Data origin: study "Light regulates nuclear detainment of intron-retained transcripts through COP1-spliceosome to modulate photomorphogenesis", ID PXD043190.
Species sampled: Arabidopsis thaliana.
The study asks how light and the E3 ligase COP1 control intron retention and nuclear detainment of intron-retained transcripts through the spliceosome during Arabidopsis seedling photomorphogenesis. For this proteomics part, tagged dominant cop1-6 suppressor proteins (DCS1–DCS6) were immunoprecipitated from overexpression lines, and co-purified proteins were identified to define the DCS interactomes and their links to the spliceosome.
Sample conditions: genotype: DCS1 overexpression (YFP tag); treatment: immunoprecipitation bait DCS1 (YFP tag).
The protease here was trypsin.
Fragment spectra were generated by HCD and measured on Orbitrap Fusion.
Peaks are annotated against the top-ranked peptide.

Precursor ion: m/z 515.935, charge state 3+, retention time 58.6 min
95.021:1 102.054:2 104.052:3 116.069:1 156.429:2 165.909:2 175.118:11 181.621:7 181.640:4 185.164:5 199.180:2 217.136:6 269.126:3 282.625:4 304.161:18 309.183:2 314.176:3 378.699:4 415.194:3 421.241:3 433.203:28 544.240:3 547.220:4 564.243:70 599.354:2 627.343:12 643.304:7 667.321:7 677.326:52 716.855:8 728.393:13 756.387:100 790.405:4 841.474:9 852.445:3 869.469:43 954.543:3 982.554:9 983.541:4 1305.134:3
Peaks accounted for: y1+ +R = 175.12; y2+ +E = 304.16; y3+ +E = 433.20; y4+ +M = 564.24; y4++ = 282.63; y5+ +L = 677.33; y6+ +I = 790.41; y10++ = 667.32; y11++ +V = 716.86; b5+ = 627.34; b5++ = 314.18; b6+ +E = 756.39; b6++ = 378.70; b7+ +I = 869.47; b8+ +L = 982.55; y3-H2O+ = 415.19; y4-NH3+ = 547.22; b7-NH3+ = 852.45; a2+ = 185.16; a6+ = 728.39; a7+ = 841.47; imm E = 102.05; imm M = 104.05
Hits:
#1 IVREEEILMEER, 99%
Modified residues: none; Molecular formula: C65H112N18O23S; Calculated mass: 1544.7868 Da; Bond coverage: 9 of 11; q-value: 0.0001; Measured neutral mass: 1544.783 Da; Specificity: one end was not made by the enzyme; Order taken from the database: R3-E5